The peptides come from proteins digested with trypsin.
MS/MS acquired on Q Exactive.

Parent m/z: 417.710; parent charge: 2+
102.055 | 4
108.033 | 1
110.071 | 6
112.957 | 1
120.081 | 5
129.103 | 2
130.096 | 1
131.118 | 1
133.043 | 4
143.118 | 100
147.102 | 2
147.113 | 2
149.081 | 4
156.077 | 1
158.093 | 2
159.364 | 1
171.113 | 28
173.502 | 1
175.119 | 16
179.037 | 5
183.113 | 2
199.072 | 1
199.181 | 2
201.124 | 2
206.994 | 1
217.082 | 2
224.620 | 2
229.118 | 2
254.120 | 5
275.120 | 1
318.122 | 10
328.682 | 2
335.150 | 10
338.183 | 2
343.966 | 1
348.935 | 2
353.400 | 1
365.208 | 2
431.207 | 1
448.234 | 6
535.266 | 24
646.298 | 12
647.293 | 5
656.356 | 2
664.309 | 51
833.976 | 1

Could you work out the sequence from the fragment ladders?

The precursor at m/z 417.710, charge 2+, has a neutral mass of 833.405 Da.

Take water plus a proton (19.018) as the start and read the y series from the C-terminus:
y1 175.119: +156.101 = R
y2 335.150: +160.031 = C(+57.02)
y3 448.234: +113.084 = L/I
y4 535.266: +87.032 = S
y5 664.309: +129.043 = E
Spacing between the final y ion and MH+: 170.10 = a gap that may be A + V, or G + L/I (this step gives no order)

Reading, N- to C-terminus: <170.10>ESLC[Carbamidomethyl]R (unresolved stretches are given as masses). Each L may be isoleucine.

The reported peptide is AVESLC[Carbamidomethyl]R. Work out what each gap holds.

170.10 = AV (calculated 170.106)
Total: 833.407 Da calculated, 833.405 Da from the precursor.

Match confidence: confident, 98%
Ions assigned:
mz,ion
143.118,a2
664.309,y5
171.113,b2
535.266,y4
175.119,y1
646.298,y5-H2O
335.150,y2
318.122,y2-NH3
448.234,y3
102.055,immonium E
133.043,immonium C(cam)
201.124,int(SL)
183.113,int(SL-H2O)
229.118,int(VE)
217.082,int(ES)
158.093,y1-NH3
431.207,y3-NH3
199.072,int(ES-H2O)